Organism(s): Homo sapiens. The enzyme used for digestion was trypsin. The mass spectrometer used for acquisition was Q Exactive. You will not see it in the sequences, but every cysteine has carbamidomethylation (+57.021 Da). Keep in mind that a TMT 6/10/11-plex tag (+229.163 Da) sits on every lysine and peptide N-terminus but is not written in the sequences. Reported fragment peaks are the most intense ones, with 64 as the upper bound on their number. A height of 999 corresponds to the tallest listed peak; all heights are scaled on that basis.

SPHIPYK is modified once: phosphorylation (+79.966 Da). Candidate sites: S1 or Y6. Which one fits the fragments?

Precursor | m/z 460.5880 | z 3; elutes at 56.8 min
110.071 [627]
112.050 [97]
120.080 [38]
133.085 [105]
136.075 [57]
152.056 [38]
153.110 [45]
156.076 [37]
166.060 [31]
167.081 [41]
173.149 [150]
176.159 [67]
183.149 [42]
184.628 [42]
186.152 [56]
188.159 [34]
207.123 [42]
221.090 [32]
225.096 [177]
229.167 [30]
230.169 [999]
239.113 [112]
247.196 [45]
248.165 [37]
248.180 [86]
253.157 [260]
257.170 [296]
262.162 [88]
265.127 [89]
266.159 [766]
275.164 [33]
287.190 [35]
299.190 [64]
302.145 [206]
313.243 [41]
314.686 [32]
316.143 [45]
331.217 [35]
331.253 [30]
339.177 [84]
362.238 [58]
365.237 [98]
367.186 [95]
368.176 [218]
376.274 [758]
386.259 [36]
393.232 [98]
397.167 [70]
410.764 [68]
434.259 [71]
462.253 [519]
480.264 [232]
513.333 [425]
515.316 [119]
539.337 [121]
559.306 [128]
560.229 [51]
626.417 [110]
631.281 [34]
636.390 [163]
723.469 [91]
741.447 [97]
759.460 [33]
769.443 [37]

Putting the modification on S1 matches b_1 at 397.167, y_2 at 539.337 and y_3 at 636.390; putting it on Y6 does not. The site is S1: S(ph)PHIPYK.

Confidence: very likely, 95%
Fragment matches:
376.274: y_1 +K
539.337: y_2 +Y
636.390: y_3 +P
397.167: b_1 +S(ph)
631.281: b_3 +PH
316.143: b_3++
110.071: H immonium
136.075: Y immonium
230.169: tag ion